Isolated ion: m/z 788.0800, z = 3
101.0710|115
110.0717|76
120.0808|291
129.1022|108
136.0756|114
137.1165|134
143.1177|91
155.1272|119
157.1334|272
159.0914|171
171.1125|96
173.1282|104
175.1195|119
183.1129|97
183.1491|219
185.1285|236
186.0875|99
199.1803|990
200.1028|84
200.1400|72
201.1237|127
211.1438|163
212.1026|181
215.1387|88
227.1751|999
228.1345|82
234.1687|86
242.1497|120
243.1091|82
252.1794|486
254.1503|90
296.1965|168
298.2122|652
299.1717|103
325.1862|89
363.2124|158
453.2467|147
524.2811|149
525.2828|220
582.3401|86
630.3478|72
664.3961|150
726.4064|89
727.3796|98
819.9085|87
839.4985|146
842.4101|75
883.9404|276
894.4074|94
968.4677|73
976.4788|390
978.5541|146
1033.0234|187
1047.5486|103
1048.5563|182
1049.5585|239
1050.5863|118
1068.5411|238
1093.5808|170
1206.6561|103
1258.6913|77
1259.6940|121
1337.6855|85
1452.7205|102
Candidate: LLALGQGAWDMIDSQVFKEP(+15.99)K - moderate; or LLALGQGAWDM(+15.99)IDSQVFKEPK - very low
Precursor neutral mass: 2361.218 Da
Annotated peaks (best match): imm. Q at 101.07, imm. F at 120.08, imm. W at 159.09, a2 at 199.18, b2 at 227.18, b3 at 298.21, y13 2+ at 819.91, y15 2+ at 883.94, y17 2+ at 976.48, y8 at 978.55, y18 2+ at 1033.02, y19 2+ at 1068.54, y9 at 1093.58, y10 at 1206.66, y11 at 1337.69, y12 at 1452.72

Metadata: Source organism: Homo sapiens. Sample conditions: material: prostate tissue, FFPE radical prostatectomy; method: Super-SILAC spike-in standard, Q Exactive; extract: whole cell protein extract, FASP digest, SAX fractionation. Protein digestion was performed with trypsin. The fragments were produced by HCD.